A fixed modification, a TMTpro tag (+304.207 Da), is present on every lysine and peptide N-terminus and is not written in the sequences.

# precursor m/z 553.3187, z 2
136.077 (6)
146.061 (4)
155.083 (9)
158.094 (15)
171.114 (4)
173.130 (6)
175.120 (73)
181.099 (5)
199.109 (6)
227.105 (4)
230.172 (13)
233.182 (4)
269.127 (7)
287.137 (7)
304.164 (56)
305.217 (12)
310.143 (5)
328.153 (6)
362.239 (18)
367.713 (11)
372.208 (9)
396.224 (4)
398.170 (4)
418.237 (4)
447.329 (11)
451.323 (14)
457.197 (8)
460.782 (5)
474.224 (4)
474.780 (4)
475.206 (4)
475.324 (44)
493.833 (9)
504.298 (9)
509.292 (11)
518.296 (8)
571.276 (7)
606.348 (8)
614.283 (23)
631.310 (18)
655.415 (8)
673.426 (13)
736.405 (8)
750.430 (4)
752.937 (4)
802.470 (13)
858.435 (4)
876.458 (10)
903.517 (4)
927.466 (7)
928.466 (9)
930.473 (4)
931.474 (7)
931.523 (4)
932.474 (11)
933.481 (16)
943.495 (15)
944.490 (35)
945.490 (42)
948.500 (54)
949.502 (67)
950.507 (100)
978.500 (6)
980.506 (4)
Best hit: GLPTEER [99%]
Mods: only the fixed ones
Precursor error: +11.6 ppm
Taxon: Mus musculus
Measured neutral mass: 1104.623 Da
Marked peaks:
- y1, 175.12
- y2, 304.16
- b2, 475.32
- y5-NH3, 614.28
- b1, 362.24
- y5, 631.31
- y1-NH3, 158.09
- b5, 802.47
- b4, 673.43
- intact tag, 305.22
- a2, 447.33
- int PTEE, 457.20
- b4-H2O, 655.42
- y2-NH3, 287.14
- int PTE, 328.15
- int PTE-H2O, 310.14

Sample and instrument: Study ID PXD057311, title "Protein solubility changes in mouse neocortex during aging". Sample from Mus musculus. The sample: run type: fraction series; material: neocortex; fraction: basic pH fraction 42. Digest: trypsin. The mass spectrometer used was Orbitrap Exploris 480, with HCD as the fragmentation method.